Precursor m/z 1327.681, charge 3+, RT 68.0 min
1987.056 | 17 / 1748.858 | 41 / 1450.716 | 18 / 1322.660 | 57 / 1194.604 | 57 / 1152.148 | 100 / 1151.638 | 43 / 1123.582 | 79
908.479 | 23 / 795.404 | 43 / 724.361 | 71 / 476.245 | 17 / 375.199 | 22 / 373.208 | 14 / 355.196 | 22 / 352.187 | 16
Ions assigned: 375.199 (y3) | 476.245 (y4) | 724.361 (y6) | 795.404 (y7) | 908.479 (y8) | 1123.582 (y10) | 1194.604 (y11) | 1322.660 (y12) | 1450.716 (y13) | 373.208 (b4) | 1748.858 (y16-H2O) | 355.196 (b4-H2O)
Putative peptide: LTGTLTSEATTLAHLQSFLTQTNTQQASQLATFTAER
P(correct): 0.90
Modifications: none | Monoisotopic mass: 3980.0127 Da | Bonds covered: 10 of 36 | Protein: Lipoprotein (MXAN_1672, Q1DBP9) | Protein's organism: Myxococcus xanthus | Precursor neutral mass: 3980.021 Da

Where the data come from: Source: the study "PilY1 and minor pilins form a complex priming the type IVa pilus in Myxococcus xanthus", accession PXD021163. Origin (species): Myxococcus xanthus DK 1622. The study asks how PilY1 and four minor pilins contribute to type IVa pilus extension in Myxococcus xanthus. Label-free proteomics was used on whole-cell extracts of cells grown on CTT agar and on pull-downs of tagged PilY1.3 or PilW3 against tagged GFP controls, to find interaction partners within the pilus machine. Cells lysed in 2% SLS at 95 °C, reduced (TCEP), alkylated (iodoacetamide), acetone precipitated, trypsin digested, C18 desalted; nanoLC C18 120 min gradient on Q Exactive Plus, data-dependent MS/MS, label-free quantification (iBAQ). The sample: strain: DK1622 derivative. Digest: trypsin.